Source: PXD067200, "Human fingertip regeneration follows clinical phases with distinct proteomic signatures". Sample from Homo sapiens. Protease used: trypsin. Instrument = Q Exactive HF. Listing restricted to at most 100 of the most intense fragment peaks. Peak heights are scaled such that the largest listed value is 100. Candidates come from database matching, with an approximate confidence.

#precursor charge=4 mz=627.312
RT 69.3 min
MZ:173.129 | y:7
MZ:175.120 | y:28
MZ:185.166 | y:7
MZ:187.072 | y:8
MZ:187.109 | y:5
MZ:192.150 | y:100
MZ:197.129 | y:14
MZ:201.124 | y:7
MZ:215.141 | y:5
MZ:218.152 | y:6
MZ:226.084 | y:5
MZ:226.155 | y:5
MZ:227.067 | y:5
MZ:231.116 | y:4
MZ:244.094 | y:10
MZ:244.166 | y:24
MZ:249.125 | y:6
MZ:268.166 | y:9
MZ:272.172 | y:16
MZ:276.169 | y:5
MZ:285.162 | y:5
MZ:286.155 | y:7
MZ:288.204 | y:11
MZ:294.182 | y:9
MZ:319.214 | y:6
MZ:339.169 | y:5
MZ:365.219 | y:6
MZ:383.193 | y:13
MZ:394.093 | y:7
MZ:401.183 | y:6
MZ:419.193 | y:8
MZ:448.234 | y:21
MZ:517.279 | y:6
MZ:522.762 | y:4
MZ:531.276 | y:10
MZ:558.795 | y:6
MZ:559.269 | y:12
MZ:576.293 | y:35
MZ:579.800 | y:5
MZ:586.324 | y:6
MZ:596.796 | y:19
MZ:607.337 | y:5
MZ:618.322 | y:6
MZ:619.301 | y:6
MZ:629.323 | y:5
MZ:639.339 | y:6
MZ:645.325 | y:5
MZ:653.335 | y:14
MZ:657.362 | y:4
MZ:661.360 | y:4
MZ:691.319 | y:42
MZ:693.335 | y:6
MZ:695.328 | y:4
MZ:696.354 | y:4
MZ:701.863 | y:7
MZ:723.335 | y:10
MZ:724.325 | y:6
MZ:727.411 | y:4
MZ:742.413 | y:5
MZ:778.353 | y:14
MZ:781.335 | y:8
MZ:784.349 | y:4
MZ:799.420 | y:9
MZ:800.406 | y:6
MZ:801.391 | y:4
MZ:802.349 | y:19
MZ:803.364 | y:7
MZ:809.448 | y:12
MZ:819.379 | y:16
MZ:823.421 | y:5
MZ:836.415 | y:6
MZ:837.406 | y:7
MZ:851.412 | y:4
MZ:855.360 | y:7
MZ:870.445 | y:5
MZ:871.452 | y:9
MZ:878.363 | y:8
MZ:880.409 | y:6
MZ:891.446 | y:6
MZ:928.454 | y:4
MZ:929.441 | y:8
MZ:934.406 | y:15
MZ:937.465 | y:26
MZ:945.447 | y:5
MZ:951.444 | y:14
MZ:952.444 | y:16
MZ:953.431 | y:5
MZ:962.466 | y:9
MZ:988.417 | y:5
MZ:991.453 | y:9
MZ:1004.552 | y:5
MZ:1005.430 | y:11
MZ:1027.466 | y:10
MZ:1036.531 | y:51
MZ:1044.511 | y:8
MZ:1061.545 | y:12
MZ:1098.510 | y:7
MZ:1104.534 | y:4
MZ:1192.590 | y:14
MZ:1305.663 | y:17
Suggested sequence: FTDHLK(cam)YVMLPVADQDQC(cam)IR
Confidence in the match: unlikely
Alternative assignments: FTDH(cam)LKYVMLPVADQDQC(cam)IR [unlikely]; FTD(cam)HLKYVMLPVADQDQC(cam)IR [unlikely]
Observed mass: 2505.219 Da
Assigned peaks for the first candidate: y1 +R = 175.12; y2 +I = 288.20; y3 +C(cam) = 448.23; y4 +Q = 576.29; y5 +D = 691.32; y6 +Q = 819.38; y7 +D = 934.41; y8 +A = 1005.43; b2 +FT = 249.13; b6 = 799.42; b7 +Y = 962.47; b8 +V = 1061.55; b8++ = 531.28; b9 +M = 1192.59; b9++ = 596.80; b10 +L = 1305.66; b10++ = 653.34; b11++ +P = 701.86; y4-NH3 = 559.27; y6-NH3 = 802.35; y6-H2O++ = 401.18; y8-NH3 = 988.42; b2-H2O = 231.12; b7-NH3 = 945.45; b8-NH3 = 1044.51; b8-NH3++ = 522.76; int(PVA) = 268.17; int(PVAD) = 383.19